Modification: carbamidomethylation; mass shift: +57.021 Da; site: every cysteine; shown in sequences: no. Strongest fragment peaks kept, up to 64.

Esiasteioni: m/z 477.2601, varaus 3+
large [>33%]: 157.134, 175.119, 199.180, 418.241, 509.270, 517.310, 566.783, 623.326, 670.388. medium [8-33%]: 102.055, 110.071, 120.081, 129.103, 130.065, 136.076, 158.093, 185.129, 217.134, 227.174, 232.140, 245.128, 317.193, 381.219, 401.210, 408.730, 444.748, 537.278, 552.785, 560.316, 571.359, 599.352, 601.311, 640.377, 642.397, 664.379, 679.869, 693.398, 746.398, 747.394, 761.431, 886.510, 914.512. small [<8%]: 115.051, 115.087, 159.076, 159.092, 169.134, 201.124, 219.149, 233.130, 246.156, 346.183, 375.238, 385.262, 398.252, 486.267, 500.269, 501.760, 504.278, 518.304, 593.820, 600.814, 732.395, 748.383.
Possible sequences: {"ALLDERVEESLR": "99%"}
Elemental formula: C60H104N18O22; Calculated mass: 1428.7573 Da; Mass error: +0.8 ppm; Intensity explained: 45%; Cleavages seen: 9 of 11; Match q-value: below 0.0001; From protein: High-affinity phosphate transport protein (ABC superfamily, atp_bind) (pstB, Q0RBM9); Taxon: Frankia alni; Order not fixed by the main ion series: V7-E8, S10-L11
Fragment ions: 509.270 is y8++, 623.326 is y10++, 157.134 is a2, 175.119 is y1, 566.783 is y9++, 199.180 is int LL-CO, 185.129 is b2, 679.869 is y11++, 444.748 is y7++, 158.093 is y1-NH3, 227.174 is int LL, 102.055 is imm(E), 375.238 is y3, 500.269 is y8-H2O++, 486.267 is y4-H2O, 201.124 is int SL, 732.395 is y6, 504.278 is y4
Another precursor seems to contribute: LRESLAPFVTAAR/3 at m/z 477.61, with 246.156 is y2, 317.193 is y3, 418.241 is y4, 517.310 is y5, 599.352 is b5, 664.379 is y6, 670.388 is b6, 761.431 is y7, 914.512 is b8

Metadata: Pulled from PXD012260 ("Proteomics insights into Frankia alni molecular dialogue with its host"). Sample source (organism): Frankia alni ACN14a. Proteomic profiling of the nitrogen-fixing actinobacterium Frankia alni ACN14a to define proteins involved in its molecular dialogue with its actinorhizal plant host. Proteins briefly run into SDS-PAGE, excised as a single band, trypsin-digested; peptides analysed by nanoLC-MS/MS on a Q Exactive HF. The proteins were cleaved with trypsin.